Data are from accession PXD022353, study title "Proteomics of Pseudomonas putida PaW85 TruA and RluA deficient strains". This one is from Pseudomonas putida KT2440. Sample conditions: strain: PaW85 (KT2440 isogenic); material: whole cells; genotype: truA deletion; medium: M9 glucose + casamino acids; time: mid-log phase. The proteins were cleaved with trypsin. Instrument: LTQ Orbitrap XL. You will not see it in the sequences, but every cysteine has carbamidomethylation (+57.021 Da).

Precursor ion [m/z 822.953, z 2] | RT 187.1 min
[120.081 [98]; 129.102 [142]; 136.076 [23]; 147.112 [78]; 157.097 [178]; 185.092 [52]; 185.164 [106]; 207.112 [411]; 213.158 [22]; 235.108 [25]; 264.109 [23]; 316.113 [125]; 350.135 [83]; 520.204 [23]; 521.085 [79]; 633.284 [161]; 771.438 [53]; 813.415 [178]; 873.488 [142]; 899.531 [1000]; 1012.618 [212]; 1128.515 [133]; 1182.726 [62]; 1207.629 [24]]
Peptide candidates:
1) AEDFGLLPGLESLRK - 0.90
Modified residues: none
Molecular formula: C74H121N19O23
Calculated monoisotopic mass: 1643.8883 Da
Matched intensity: 55%
Cleavages seen: 6 of 14
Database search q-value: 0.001
Source protein: Lipid/polyisoprenoid-binding YceI-like domain-containing protein (PP_0891, Q88PF9)
Species: Pseudomonas putida
Stretches of unproven order: A1-D3, P8-R14
Annotation:
m/z 899.531: y(8)
m/z 1012.618: y(9)
m/z 633.284: b(6)
m/z 129.102: y(1)-18
m/z 316.113: b(3)
m/z 120.081: immonium F
m/z 147.112: y(1)
m/z 1182.726: y(11)
m/z 520.204: b(5)